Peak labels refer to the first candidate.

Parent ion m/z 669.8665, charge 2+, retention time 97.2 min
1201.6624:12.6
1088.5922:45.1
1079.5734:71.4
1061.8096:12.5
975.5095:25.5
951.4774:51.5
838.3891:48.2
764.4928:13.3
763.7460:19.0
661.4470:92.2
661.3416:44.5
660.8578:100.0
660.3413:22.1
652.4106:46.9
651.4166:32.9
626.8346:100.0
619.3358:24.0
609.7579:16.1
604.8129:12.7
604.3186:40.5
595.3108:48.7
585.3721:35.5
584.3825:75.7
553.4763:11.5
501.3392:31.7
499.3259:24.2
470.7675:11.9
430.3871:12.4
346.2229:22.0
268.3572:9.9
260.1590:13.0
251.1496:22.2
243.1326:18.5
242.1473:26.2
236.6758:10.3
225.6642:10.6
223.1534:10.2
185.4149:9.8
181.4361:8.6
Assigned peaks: 223.1534 -> a2 | 242.1473 -> y2-H2O | 243.1326 -> y2-NH3 | 251.1496 -> b2 | 260.1590 -> y2 | 346.2229 -> b3-H2O | 501.3392 -> y4 | 595.3108 -> b10-H2O++ | 604.3186 -> b10++ | 660.8578 -> p-H2O++ | 838.3891 -> b7 | 951.4774 -> b8 | 975.5095 -> y8 | 1079.5734 -> b9 | 1088.5922 -> y9 | 1201.6624 -> y10
Peptide call: HLITEEDLKQI, probability 0.99
Modified residues: none | Precursor error: -0.5 ppm | Backbone bonds with an ion: 7 of 10 | Protein: E3 UFM1-protein ligase 1 (UFL1, O94874) | Observed mass: 1337.718 Da

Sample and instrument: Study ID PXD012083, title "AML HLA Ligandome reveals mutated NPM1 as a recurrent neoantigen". The sample was sourced from Homo sapiens. Protease digestion: not performed. Fragmentation by CID.